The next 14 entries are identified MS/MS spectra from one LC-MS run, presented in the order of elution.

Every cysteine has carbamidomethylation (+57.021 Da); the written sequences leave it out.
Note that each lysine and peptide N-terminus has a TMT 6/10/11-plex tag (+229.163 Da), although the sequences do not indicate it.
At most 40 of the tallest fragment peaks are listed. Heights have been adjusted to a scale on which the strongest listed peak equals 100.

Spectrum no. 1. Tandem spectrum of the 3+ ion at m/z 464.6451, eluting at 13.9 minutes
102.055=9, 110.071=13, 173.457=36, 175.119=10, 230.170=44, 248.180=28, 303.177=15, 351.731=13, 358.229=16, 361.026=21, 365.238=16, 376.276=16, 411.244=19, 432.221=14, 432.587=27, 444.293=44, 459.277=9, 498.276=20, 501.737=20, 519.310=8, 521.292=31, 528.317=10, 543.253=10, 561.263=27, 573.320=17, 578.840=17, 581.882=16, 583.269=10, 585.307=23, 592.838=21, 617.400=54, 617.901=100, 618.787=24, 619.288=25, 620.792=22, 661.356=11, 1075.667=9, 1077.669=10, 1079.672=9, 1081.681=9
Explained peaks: 230.170 = cleaved tag; 358.229 = b2; 376.276 = y1; 459.277 = b3
Candidate: GATISKK
Probability correct: 90%

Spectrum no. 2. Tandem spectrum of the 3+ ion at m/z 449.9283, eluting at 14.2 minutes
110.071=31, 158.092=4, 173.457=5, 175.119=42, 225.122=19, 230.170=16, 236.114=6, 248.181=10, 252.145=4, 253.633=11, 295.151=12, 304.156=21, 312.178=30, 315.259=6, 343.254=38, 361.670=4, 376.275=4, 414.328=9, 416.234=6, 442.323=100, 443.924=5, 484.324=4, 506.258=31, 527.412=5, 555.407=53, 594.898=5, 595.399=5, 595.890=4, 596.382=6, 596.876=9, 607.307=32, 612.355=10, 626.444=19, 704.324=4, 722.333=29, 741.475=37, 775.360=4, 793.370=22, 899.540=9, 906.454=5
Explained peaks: 110.071 = imm H; 158.092 = y1-NH3; 175.119 = y1; 225.122 = y3++; 230.170 = cleaved tag; 253.633 = y4++; 295.151 = y2-NH3; 304.156 = y5++; 312.178 = y2; 315.259 = a1; 343.254 = b1; 361.670 = y6++; 414.328 = a2; 442.323 = b2; 443.924 = p-H2O+++; 506.258 = y4; 527.412 = a3; 555.407 = b3; 607.307 = y5; 626.444 = b4; 704.324 = y6-H2O; 722.333 = y6; 741.475 = b5; 775.360 = y7-H2O; 793.370 = y7; 899.540 = b7; 906.454 = y8
Candidate: LVIADTGHHR
Probability correct: 99%

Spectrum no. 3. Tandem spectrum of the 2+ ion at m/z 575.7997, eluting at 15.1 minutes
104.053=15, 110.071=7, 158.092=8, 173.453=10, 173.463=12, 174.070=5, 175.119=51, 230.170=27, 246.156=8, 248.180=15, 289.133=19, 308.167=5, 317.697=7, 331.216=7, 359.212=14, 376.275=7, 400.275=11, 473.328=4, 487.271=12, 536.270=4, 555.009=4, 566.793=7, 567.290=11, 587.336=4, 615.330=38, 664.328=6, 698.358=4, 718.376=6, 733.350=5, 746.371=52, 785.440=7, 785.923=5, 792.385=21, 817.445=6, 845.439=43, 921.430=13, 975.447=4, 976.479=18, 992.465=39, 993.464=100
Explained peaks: 104.053 = imm M; 158.092 = y1-NH3; 175.119 = y1; 230.170 = cleaved tag; 289.133 = y2-NH3; 331.216 = a1; 359.212 = b1; 487.271 = b2; 536.270 = y4; 566.793 = p-H2O++; 567.290 = p-NH3++; 587.336 = a3; 615.330 = b3; 664.328 = y5; 718.376 = a4; 746.371 = b4; 792.385 = y6; 817.445 = a5; 845.439 = b5; 976.479 = b6
Candidate: EQQMVMR
Probability correct: 99%

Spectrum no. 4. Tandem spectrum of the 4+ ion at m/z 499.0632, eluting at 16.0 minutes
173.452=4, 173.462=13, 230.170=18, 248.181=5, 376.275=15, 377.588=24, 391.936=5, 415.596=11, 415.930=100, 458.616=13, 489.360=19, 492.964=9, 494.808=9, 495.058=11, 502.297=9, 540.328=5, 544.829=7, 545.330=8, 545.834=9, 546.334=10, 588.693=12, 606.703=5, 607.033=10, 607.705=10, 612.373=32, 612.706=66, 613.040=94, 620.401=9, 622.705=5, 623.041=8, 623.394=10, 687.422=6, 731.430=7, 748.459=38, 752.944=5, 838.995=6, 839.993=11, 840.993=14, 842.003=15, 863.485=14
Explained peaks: 230.170 = cleaved tag; 376.275 = y1; 377.588 = b4+++; 415.930 = b5+++; 458.616 = b6+++; 489.360 = y2; 494.808 = p-NH3++++; 495.058 = p-NH3++++ 13C; 502.297 = b7+++; 620.401 = y3; 623.394 = b5++; 687.422 = b6++; 731.430 = y4-NH3; 748.459 = y4; 752.944 = b7++; 863.485 = y5
Candidate: AKKDDQMLK
Probability correct: 98%

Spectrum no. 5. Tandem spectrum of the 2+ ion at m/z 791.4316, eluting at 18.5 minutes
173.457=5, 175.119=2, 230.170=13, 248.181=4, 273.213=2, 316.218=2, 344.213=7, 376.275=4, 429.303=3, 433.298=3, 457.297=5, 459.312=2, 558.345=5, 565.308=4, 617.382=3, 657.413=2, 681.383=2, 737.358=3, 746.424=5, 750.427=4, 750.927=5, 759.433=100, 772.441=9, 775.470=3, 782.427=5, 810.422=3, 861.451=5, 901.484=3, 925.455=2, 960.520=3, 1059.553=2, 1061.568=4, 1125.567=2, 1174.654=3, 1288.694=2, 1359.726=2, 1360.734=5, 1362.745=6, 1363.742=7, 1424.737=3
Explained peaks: 230.170 = cleaved tag; 316.218 = a1; 344.213 = b1; 376.275 = y1; 429.303 = a2; 457.297 = b2; 459.312 = y2-CH4SO; 558.345 = b3; 617.382 = y4-CH4SO; 657.413 = b4; 681.383 = y4; 746.424 = y5-CH4SO; 759.433 = p-CH4SO++; 772.441 = b5; 782.427 = p-H2O++; 810.422 = y5; 861.451 = y6-CH4SO; 901.484 = b6; 925.455 = y6; 960.520 = y7-CH4SO; 1059.553 = b8; 1061.568 = y8-CH4SO; 1125.567 = y8; 1174.654 = y9-CH4SO
Candidate: NLTVDEGTM[+15.9949]K
Probability correct: 99%

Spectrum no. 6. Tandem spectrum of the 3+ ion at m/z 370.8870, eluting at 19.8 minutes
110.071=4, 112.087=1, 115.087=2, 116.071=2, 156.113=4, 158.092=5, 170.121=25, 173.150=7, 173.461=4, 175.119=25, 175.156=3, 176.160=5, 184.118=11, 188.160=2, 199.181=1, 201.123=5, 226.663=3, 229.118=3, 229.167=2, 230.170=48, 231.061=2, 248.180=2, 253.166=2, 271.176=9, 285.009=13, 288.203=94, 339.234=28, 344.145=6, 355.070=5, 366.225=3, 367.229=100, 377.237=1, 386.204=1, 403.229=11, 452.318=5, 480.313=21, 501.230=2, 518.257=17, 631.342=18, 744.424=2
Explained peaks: 110.071 = imm H; 112.087 = imm R-NH3; 158.092 = y1-NH3; 175.119 = y1; 184.118 = b1++; 201.123 = int. LD-CO; 229.118 = int. LD; 230.170 = cleaved tag; 231.061 = int. DD; 271.176 = y2-NH3; 288.203 = y2; 339.234 = a1; 344.145 = int. LDD; 367.229 = b1; 386.204 = y3-NH3; 403.229 = y3; 452.318 = a2; 480.313 = b2; 501.230 = y4-NH3; 518.257 = y4; 631.342 = y5; 744.424 = y6
Candidate: HILDDIR
Probability correct: 99%

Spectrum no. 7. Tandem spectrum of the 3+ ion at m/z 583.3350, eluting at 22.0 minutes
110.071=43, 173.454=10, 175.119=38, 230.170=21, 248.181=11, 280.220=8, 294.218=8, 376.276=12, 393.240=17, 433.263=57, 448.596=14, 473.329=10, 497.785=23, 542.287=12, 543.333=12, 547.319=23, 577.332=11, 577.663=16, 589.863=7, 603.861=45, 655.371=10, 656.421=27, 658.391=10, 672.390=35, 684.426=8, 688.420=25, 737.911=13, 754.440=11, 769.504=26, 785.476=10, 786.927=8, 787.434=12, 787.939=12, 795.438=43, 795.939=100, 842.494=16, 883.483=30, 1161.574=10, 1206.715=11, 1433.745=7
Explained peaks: 110.071 = imm H; 175.119 = y1; 230.170 = cleaved tag; 294.218 = b1++; 433.263 = b3++; 497.785 = b4++; 542.287 = y4; 547.319 = b5++; 577.332 = p-H2O+++; 577.663 = p-NH3+++; 603.861 = b6++; 655.371 = y5; 672.390 = b7++; 737.911 = b8++; 754.440 = y6; 883.483 = y7; 1161.574 = y9; 1206.715 = b6
Candidate: KYDEVLHMVR
Probability correct: 99%

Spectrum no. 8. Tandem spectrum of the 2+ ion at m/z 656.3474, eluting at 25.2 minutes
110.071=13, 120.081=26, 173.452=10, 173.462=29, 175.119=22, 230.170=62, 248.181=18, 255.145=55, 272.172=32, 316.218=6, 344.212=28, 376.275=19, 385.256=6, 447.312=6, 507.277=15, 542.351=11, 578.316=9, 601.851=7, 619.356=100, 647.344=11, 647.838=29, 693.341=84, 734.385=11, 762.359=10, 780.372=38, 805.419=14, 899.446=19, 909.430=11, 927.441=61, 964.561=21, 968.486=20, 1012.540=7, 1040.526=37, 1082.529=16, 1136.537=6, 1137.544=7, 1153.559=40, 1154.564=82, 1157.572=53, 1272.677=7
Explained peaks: 120.081 = imm F; 175.119 = y1; 230.170 = cleaved tag; 255.145 = y2-NH3; 272.172 = y2; 316.218 = a1; 344.212 = b1; 385.256 = y3; 507.277 = b2; 578.316 = b3; 619.356 = y5; 647.344 = p-H2O++; 647.838 = p-NH3++; 693.341 = b4; 734.385 = y6; 762.359 = b5-H2O; 780.372 = b5; 805.419 = y7; 899.446 = a6; 909.430 = b6-H2O; 927.441 = b6; 968.486 = y8; 1040.526 = b7
Candidate: NYADSFLPR
Probability correct: 99%

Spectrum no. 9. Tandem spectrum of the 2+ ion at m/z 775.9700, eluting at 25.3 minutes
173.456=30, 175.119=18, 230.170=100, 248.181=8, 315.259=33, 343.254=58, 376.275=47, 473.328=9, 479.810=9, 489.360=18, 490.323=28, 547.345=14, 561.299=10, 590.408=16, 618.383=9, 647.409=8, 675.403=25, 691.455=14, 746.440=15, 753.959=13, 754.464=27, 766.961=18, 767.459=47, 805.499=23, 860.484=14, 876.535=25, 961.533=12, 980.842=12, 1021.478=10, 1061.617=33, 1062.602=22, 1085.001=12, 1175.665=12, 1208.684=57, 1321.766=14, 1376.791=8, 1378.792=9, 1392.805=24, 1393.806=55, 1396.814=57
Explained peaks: 230.170 = cleaved tag; 315.259 = a1; 343.254 = b1; 376.275 = y1; 489.360 = y2; 490.323 = b2; 547.345 = b3; 590.408 = y3; 647.409 = a4; 675.403 = b4; 691.455 = y4; 746.440 = b5; 766.961 = p-H2O++; 767.459 = p-NH3++; 805.499 = y5; 860.484 = b6; 876.535 = y6; 961.533 = b7; 1061.617 = y8; 1175.665 = b9; 1208.684 = y9
Candidate: IFGQANTTLK
Probability correct: 99%

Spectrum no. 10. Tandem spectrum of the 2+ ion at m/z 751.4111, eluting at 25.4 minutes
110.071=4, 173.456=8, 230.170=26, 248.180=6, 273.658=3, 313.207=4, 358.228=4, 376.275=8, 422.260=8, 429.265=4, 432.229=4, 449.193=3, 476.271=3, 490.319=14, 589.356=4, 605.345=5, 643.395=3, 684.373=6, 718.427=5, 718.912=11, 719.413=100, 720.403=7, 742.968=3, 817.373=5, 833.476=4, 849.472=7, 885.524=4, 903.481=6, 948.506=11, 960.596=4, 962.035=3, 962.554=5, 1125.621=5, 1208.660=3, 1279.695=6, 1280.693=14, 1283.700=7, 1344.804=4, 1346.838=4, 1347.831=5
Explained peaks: 230.170 = cleaved tag; 376.275 = y1; 476.271 = b2-CH4SO; 490.319 = y2; 589.356 = b3-CH4SO; 605.345 = y3; 718.427 = y4; 719.413 = p-CH4SO++; 833.476 = b5-CH4SO; 849.472 = y5; 948.506 = b6-CH4SO; 962.554 = y6; 1125.621 = y7
Candidate: M[+15.9949]YLMLDNK
Probability correct: 90%

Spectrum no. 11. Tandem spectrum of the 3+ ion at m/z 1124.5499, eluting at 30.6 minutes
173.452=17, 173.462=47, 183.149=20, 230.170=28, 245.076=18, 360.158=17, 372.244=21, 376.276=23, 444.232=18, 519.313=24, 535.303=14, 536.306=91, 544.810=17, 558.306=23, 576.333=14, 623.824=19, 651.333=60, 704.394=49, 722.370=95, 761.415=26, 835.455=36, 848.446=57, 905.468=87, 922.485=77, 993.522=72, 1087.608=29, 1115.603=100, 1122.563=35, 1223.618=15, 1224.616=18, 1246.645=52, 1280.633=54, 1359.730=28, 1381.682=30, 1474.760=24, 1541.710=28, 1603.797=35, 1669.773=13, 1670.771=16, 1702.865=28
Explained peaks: 230.170 = cleaved tag; 245.076 = int. DE; 360.158 = int. MLD; 372.244 = b2; 376.276 = y1; 519.313 = b3; 536.306 = y2; 576.333 = b4; 651.333 = y3; 704.394 = b5; 722.370 = y4; 761.415 = b6; 835.455 = y5; 848.446 = b7; 905.468 = b8; 922.485 = y6; 993.522 = y7; 1087.608 = a10; 1115.603 = b10; 1122.563 = y8; 1223.618 = y9; 1224.616 = y9 13C; 1246.645 = b11; 1280.633 = y10; 1359.730 = b12; 1381.682 = y11; 1474.760 = b13; 1541.710 = y12; 1603.797 = b14; 1669.773 = y13; 1670.771 = y13 13C; 1702.865 = b15
Candidate: AAFGQGSGPIMLDEVQCTGTEASLADCK
Probability correct: 99%

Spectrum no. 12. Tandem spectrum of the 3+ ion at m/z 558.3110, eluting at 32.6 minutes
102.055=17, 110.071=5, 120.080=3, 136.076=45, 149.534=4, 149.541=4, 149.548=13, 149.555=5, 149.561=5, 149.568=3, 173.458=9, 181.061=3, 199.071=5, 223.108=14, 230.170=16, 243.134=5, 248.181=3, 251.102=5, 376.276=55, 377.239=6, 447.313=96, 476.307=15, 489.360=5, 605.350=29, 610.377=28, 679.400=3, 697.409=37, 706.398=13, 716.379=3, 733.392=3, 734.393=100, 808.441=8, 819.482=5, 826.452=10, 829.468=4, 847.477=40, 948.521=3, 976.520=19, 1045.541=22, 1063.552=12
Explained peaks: 102.055 = imm E; 120.080 = imm F; 136.076 = imm Y; 223.108 = int. SY-CO; 230.170 = cleaved tag; 243.134 = int. EL; 251.102 = int. SY; 376.276 = y1; 377.239 = b1; 447.313 = y2; 476.307 = b2; 605.350 = b3; 610.377 = y3; 679.400 = y4-H2O; 697.409 = y4; 706.398 = a4; 716.379 = b4-H2O; 734.393 = b4; 808.441 = y5-H2O; 819.482 = a5; 826.452 = y5; 829.468 = b5-H2O; 847.477 = b5; 948.521 = a6; 976.520 = b6; 1045.541 = b7-H2O; 1063.552 = b7
Candidate: FVEELESYAK
Probability correct: 99%

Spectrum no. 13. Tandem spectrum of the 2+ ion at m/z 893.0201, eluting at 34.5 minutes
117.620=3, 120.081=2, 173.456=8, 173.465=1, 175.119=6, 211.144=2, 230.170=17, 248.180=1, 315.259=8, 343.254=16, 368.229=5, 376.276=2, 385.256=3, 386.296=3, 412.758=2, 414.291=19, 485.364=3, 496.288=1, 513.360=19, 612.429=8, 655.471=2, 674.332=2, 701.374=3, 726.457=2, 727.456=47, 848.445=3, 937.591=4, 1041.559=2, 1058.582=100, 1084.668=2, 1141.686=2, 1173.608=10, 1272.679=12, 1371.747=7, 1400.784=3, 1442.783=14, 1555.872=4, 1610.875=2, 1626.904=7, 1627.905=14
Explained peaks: 120.081 = imm F; 175.119 = y1; 211.144 = int. PL; 230.170 = cleaved tag; 315.259 = a1; 343.254 = b1; 368.229 = y3-NH3; 385.256 = y3; 386.296 = a2; 414.291 = b2; 485.364 = a3; 496.288 = y4-NH3; 513.360 = b3; 612.429 = b4; 674.332 = int. PLFGMQ; 701.374 = y6; 727.456 = b5; 848.445 = y7; 937.591 = b7; 1041.559 = y9-NH3; 1058.582 = y9; 1084.668 = b8; 1141.686 = b9; 1173.608 = y10; 1272.679 = y11; 1371.747 = y12; 1400.784 = b11; 1442.783 = y13
Candidate: LAVVDPLFGMQPIR
Probability correct: 99%

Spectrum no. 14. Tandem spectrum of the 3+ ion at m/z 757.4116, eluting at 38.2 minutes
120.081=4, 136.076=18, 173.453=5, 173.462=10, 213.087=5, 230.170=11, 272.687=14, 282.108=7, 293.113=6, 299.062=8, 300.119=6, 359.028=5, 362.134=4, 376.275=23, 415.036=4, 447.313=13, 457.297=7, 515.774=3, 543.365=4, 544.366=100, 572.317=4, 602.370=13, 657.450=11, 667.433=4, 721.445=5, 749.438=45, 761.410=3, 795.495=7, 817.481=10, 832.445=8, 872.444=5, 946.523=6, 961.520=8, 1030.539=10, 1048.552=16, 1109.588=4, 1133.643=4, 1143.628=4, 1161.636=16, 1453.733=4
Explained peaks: 120.081 = imm F; 136.076 = imm Y; 213.087 = int. PD; 230.170 = cleaved tag; 272.687 = y3++; 282.108 = int. PDS-H2O; 293.113 = int. YE; 300.119 = int. PDS; 376.275 = y1; 447.313 = y2; 544.366 = y3; 602.370 = b4; 657.450 = y4; 721.445 = a5; 749.438 = b5; 817.481 = y5; 946.523 = y6; 961.520 = b7; 1030.539 = b8-H2O; 1048.552 = b8; 1109.588 = y7; 1133.643 = a9; 1143.628 = b9-H2O; 1161.636 = b9; 1453.733 = b11
Candidate: LTSAFPDSLYECLPAK
Probability correct: 99%

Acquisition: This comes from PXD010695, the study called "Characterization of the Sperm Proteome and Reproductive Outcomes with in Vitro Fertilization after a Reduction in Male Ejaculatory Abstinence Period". Taxonomy: Homo sapiens. Sample details: material: sperm from semen; clinical group: normal. Proteins were proteolysed with trypsin. The peptide ions were fragmented by HCD; the mass spectrometer was Orbitrap Fusion.